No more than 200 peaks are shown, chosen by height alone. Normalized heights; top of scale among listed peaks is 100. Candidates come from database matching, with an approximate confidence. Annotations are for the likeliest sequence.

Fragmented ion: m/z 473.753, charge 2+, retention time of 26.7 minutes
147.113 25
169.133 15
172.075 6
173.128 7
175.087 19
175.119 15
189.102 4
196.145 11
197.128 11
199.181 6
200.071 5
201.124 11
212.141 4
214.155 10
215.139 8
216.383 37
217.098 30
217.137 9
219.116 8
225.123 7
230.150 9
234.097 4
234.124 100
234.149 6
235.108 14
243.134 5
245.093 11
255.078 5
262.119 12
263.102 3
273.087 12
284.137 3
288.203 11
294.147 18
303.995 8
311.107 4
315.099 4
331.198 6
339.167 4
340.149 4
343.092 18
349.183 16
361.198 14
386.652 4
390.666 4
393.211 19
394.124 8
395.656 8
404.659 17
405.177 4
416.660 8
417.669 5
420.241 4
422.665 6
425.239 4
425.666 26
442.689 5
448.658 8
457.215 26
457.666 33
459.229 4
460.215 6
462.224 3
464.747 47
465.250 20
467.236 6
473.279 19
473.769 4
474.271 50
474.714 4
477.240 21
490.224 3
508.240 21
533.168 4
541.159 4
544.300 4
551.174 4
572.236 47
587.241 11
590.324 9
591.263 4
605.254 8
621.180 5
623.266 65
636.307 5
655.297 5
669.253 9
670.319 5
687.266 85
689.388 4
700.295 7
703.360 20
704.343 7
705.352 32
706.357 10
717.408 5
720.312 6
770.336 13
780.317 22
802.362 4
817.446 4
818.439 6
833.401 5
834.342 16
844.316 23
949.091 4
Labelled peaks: 175.119 y1 +R; 349.183 y3 +SS; 477.240 y4 +Q; 590.324 y5 +I; 705.352 y6 +D; 818.439 y7 +L; 459.229 y4-H2O; 460.215 y4-NH3; 225.123 b2-NH3; 339.167 b3-H2O; 340.149 b3-NH3; 214.155 a2; 464.747 parent-H2O++; 465.250 parent-H2O++ iso1; 706.357 y6 iso1
Interpretation: QLDIQSSR, probability 0.90
Modified residues: none
Calculated monoisotopic mass: 945.4880 Da
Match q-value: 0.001
Protein: Zinc finger CCCH domain-containing protein 14 (ZC3H14, Q3ZC82)
Location: 246-253
Organism: Bos taurus
Residues the ladder does not order: none

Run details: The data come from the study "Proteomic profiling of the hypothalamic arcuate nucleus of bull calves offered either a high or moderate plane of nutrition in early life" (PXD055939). The analysed material came from Bos taurus. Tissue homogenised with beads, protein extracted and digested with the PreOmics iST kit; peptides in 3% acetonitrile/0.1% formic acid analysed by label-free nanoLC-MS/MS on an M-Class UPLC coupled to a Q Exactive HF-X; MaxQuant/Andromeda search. Sample conditions: material: hypothalamic arcuate nucleus. Protease used: trypsin. Note that fragmentation was by HCD.